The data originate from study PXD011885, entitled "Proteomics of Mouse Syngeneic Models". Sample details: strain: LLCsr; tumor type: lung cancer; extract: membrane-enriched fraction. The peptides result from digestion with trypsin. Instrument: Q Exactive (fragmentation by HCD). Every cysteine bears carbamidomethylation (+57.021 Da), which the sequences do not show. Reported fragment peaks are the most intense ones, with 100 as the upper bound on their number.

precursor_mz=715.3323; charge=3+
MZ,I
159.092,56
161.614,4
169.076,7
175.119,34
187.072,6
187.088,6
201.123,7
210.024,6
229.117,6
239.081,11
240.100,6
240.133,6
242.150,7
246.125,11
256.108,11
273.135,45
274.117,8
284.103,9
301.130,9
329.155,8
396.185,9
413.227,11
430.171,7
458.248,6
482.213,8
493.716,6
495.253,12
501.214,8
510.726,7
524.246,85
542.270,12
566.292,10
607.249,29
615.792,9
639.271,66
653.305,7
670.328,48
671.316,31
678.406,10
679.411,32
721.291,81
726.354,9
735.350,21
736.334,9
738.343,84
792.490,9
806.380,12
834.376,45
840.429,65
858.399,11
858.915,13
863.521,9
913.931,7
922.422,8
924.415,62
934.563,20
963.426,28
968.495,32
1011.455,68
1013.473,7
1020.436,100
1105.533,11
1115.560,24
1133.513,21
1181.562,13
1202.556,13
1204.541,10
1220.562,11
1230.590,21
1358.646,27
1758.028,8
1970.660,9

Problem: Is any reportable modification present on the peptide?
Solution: No, none.

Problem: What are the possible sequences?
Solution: RGDYDNLEGLSWVDYGER
Match confidence: near certain, 99%
Not ruled out: none

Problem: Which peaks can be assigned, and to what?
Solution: 159.092 is immonium W, 175.119 is y1, 187.072 is int EG, 201.123 is int LS, 246.125 is int SW-CO, 256.108 is int SW-H2O, 274.117 is int SW, 329.155 is b3, 482.213 is b8++, 510.726 is b9++, 524.246 is y4, 607.249 is b5, 639.271 is y5, 721.291 is b6, 738.343 is y6, 806.380 is a7, 834.376 is b7, 924.415 is y7, 963.426 is b8, 1011.455 is y8, 1020.436 is b9, 1105.533 is a10, 1133.513 is b10, 1181.562 is y10, 1202.556 is b11-H2O, 1220.562 is b11
Apparently also in the isolation window: NWEDLQQDFQGIQETHR (3+, m/z 715.33): 301.130 is b2, 413.227 is y3, 430.171 is b3, 542.270 is y4, 670.328 is y5, 840.429 is y7, 968.495 is y8, 1115.560 is y9, 1230.590 is y10, 1358.646 is y11